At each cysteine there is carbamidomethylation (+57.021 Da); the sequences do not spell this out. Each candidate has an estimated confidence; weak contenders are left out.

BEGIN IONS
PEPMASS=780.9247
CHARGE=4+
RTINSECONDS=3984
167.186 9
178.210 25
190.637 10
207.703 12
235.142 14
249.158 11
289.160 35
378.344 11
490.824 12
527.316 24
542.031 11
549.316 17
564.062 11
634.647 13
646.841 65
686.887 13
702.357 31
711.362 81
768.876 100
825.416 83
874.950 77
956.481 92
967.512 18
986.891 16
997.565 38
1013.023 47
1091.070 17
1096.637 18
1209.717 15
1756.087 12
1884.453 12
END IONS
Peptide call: LATQIGSGLVGVLYVLDEPSIGLHQRDNR, probability 90%
Modified residues: none
Chemical formula: C137H226N40O43
Precursor error: -1.0 ppm
Cleavages seen: 10 of 28
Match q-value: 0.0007
From protein: UvrABC system protein A (uvrA, A0QYW4)
Residues: 508-536
Observed mass: 3119.670 Da
Order taken from the database: L1-I5, G6-V10, V15-L16, P19-D27, N28-R29
Fragment annotation:
289.160 y2
646.841 y11++
711.362 y12++
768.876 y13++
874.950 y15++
956.481 y16++
1013.023 y17++
1091.070 y19++
527.316 b5
997.565 b11
1096.637 b12
1209.717 b13
702.357 y12-H2O++

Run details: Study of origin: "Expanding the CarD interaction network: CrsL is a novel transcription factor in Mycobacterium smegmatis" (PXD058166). The material is from Mycolicibacterium smegmatis. The sample: material: cells; genotype: wild type (untagged); time: exponential phase (6 h); medium: Middlebrook 7H9 with 0.2% glycerol and 0.05% Tween 80; extract: anti-FLAG immunoprecipitation eluate. Digestion protease: trypsin. The instrument was Orbitrap Fusion Lumos, and the fragmentation method was HCD.